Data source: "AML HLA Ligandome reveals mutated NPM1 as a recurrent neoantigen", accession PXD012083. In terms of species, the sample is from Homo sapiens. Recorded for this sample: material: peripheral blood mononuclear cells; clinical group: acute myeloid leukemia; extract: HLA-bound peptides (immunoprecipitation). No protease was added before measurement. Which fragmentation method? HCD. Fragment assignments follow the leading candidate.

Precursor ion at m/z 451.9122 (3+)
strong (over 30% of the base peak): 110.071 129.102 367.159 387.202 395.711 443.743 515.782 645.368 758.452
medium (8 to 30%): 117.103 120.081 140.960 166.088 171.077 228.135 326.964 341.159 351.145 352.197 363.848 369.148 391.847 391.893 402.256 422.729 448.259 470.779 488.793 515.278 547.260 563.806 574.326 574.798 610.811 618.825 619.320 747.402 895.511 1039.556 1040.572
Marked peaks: [(574.326, "y5"), (645.368, "y6 +A"), (758.452, "y7 +L"), (895.511, "y8 +H"), (448.259, "y8 2+"), (1039.556, "y10 +GS"), (563.806, "y11 2+ +S"), (228.135, "b2 +VQ"), (618.825, "y12-H2O 2+"), (619.320, "y12-NH3 2+"), (110.071, "immonium H")]
Peptide call: VQSGSHLAAREKA
Chance of being right: 99%
Modified residues: none
Molecular formula: C56H96N20O19
Calculated monoisotopic mass: 1352.7161 Da
Precursor error: -1.0 ppm
Explained intensity: 38%
Bonds covered: 6 of 12
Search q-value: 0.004
Protein match: Catalase (CAT, P04040)
Location: 513-525
Observed mass: 1352.715 Da